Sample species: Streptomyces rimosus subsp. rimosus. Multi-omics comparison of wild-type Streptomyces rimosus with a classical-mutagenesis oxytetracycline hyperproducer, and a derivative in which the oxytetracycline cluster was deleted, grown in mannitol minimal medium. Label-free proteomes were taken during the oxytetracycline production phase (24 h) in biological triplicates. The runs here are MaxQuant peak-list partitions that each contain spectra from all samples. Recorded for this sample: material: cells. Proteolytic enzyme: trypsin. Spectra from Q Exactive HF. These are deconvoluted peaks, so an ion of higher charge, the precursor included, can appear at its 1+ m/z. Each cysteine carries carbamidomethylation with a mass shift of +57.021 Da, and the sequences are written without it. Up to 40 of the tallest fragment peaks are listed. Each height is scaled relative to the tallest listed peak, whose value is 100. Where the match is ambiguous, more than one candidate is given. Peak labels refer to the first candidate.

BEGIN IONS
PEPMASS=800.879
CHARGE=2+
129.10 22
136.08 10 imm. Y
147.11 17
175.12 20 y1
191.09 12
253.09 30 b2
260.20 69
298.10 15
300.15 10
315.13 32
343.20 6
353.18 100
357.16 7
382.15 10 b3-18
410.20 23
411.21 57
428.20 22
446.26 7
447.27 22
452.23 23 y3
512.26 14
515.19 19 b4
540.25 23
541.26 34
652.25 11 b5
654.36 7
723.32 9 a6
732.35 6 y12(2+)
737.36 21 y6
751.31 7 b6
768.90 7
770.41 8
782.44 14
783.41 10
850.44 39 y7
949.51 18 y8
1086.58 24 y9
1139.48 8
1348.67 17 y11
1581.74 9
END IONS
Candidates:
- HDFDHVIAVDYNR, probability 0.99
Chemical formula: C71H101N21O22 | Theoretical neutral mass: 1599.7430 Da | Bond coverage: 8 of 12 | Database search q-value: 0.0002 | Residues the ladder does not order: F3-D4, A8-D10, Y11-N12